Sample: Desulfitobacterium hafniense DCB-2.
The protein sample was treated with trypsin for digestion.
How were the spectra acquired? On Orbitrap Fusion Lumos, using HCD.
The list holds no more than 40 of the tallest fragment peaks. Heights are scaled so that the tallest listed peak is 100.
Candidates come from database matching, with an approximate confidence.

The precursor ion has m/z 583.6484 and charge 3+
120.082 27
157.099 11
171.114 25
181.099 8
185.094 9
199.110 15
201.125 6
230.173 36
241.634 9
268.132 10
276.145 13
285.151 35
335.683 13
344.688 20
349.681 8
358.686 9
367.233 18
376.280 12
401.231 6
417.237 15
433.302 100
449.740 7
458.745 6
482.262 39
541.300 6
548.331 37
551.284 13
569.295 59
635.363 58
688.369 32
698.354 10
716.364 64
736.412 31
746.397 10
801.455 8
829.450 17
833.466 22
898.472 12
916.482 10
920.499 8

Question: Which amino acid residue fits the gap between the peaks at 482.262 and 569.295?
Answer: Delta = 87.033; match: serine (S) (residue mass 87.032).

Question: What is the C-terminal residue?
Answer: Lysine, K.

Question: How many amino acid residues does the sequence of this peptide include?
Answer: 12 residues.

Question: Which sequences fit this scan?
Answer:
#1 (tmt)-HDSFISPTSDGK(tmt) [99%]

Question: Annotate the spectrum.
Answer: 120.082 (imm. F), 157.099 (int(SP-28)), 171.114 (int(PT-28)), 181.099 (int(PT-18)), 185.094 (int(SP)), 199.110 (int(PT)), 201.125 (int(IS)), 230.173 (cleaved tag), 241.634 (b(2)^2+), 276.145 (b(3)-18^2+), 285.151 (b(3)^2+), 349.681 (b(4)-18^2+), 358.686 (b(4)^2+), 367.233 (b(1)), 376.280 (y(1)), 417.237 (y(6)^2+), 433.302 (y(2)), 449.740 (b(6)-18^2+), 458.745 (b(6)^2+), 482.262 (b(2)), 541.300 (a(3)), 548.331 (y(3)), 551.284 (b(3)-18), 569.295 (b(3)), 635.363 (y(4)), 688.369 (a(4)), 698.354 (b(4)-18), 716.364 (b(4)), 736.412 (y(5)), 801.455 (a(5)), 829.450 (b(5)), 833.466 (y(6)), 898.472 (b(6)-18), 916.482 (b(6)), 920.499 (y(7))

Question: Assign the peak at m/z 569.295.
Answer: The ion b(3) gives the peak at m/z 569.295; it corresponds to the first 3 residues (HDS), charge 1+.

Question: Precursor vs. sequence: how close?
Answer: The calculated m/z comes out at 583.6455, for an error of +5.0 ppm.